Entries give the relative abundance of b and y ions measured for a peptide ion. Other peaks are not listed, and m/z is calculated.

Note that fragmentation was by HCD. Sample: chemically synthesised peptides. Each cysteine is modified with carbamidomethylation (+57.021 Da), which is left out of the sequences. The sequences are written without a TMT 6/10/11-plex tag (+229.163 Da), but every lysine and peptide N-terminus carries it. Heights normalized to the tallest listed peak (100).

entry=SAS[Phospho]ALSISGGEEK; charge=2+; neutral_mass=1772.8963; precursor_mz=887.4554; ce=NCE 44
Ion m/z, Int., Annotation
317.202, 79, b(1)+
376.276, 100, y(1)+
388.239, 34, b(2)+
505.318, 22, y(2)+
634.361, 4, y(3)+
691.382, 8, y(4)+
748.404, 15, y(5)+
835.436, 18, y(6)+
948.520, 6, y(7)+
1035.552, 8, y(8)+

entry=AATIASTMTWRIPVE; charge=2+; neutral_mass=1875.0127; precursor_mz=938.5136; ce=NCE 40
Ion m/z, Int., Annotation
148.060, 14, y(1)+
301.207, 91, b(1)+
344.182, 27, y(3)+
372.244, 77, b(2)+
473.292, 100, b(3)+
586.376, 50, b(4)+
657.413, 56, b(5)+
710.384, 38, b(11)++
744.445, 37, b(6)+
845.493, 24, b(7)+
1077.581, 15, b(9)+
1219.614, 16, y(10)+
1290.651, 21, y(11)+
1403.735, 14, y(12)+

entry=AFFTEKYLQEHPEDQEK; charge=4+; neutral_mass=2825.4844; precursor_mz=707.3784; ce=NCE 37
Ion m/z, Int., Annotation
301.207, 15, b(1)+
317.192, 2, y(3)++
376.276, 49, y(1)+
448.276, 12, b(2)+
487.753, 83, y(6)++
505.318, 34, y(2)+
556.283, 8, y(7)++
591.850, 36, b(6)++
595.344, 9, b(3)+
618.338, 17, b(11)+++
633.377, 43, y(3)+
650.689, 2, b(12)+++
668.026, 2, y(12)+++
673.381, 42, b(7)++
693.703, 10, b(13)+++
696.392, 6, b(4)+
729.924, 41, b(8)++
732.046, 14, b(14)+++
741.375, 2, y(10)++
748.404, 54, y(4)+
774.732, 2, b(15)+++
793.953, 59, b(9)++
825.434, 7, b(5)+
842.769, 1, y(16)+++
858.474, 100, b(10)++
877.446, 27, y(5)+
927.004, 24, b(11)++
974.499, 60, y(6)+
1240.601, 2, y(8)+

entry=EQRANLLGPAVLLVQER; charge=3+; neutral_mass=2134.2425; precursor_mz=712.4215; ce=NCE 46
Ion m/z, Int., Annotation
175.119, 50, y(1)+
304.162, 7, y(2)+
322.190, 6, b(3)++
359.213, 19, b(1)+
414.730, 26, b(5)++
432.220, 11, y(3)+
471.272, 20, b(6)++
487.271, 16, b(2)+
527.814, 10, b(7)++
531.289, 21, y(4)+
556.325, 36, b(8)++
604.851, 32, b(9)++
640.370, 100, b(10)++
643.372, 3, b(3)+
644.373, 32, y(5)+
689.904, 48, b(11)++
714.410, 4, b(4)+
746.446, 16, b(12)++
746.946, 10, y(14)++
757.457, 42, y(6)+
828.453, 14, b(5)+
856.525, 25, y(7)+
889.026, 4, y(16)++
927.562, 17, y(8)+
941.537, 12, b(6)+
1024.615, 25, y(9)+
1054.621, 7, b(7)+
1081.636, 47, y(10)+
1111.642, 15, b(8)+
1194.720, 19, y(11)+
1279.732, 11, b(10)+
1307.805, 5, y(12)+
1378.800, 4, b(11)+
1421.848, 5, y(13)+
1492.885, 6, y(14)+

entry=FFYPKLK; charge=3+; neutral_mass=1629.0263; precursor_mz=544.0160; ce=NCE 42
Ion m/z, Int., Annotation
376.276, 87, y(1)+
377.239, 100, b(1)+
423.812, 4, y(3)++
472.339, 98, y(4)++
489.360, 50, y(2)+
524.307, 92, b(2)+
553.871, 47, y(5)++
571.344, 15, b(5)++
627.405, 37, y(6)++
687.370, 52, b(3)+
846.618, 4, y(3)+
943.670, 38, y(4)+
1106.734, 6, y(5)+

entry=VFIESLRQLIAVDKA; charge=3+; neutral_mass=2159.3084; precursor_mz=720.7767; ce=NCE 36
Ion m/z, Int., Annotation
329.239, 44, b(1)+
447.313, 100, y(2)+
476.307, 25, b(2)+
537.829, 37, b(7)++
562.340, 26, y(3)+
589.391, 16, b(3)+
601.858, 9, b(8)++
658.400, 18, b(9)++
661.408, 21, y(4)+
678.432, 5, y(10)++
714.942, 14, b(10)++
718.434, 39, b(4)+
721.948, 49, y(11)++
732.445, 61, y(5)+
750.461, 19, b(11)++
786.470, 12, y(12)++
799.995, 14, b(12)++
805.466, 25, b(5)+
843.012, 18, y(13)++
845.529, 26, y(6)+
857.509, 79, b(13)++
916.546, 72, y(14)++
918.550, 7, b(6)+
958.613, 18, y(7)+
1086.672, 12, y(8)+

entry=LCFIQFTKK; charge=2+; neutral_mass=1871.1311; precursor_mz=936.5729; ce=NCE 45
Ion m/z, Int., Annotation
343.254, 67, b(1)+
376.276, 44, y(1)+
503.285, 100, b(2)+
650.353, 72, b(3)+
733.534, 23, y(2)+
763.437, 38, b(4)+
765.449, 4, y(8)++
834.581, 19, y(3)+
891.496, 33, b(5)+
981.650, 17, y(4)+
1038.564, 10, b(6)+
1109.708, 9, y(5)+
1139.612, 6, b(7)+
1222.792, 5, y(6)+

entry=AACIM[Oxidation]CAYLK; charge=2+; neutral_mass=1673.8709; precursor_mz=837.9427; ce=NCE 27
Ion m/z, Int., Annotation
301.207, 56, b(1)+
372.244, 43, b(2)+
376.276, 100, y(1)+
489.360, 36, y(2)+
532.275, 43, b(3)+
645.359, 42, b(4)+
652.423, 29, y(3)+
723.460, 23, y(4)+
883.491, 33, y(5)+
952.425, 7, b(6)+
1023.462, 11, b(7)+
1030.526, 12, y(6)+
1143.610, 8, y(7)+
1186.526, 10, b(8)+
1299.610, 15, b(9)+
1303.641, 8, y(8)+
1374.678, 9, y(9)+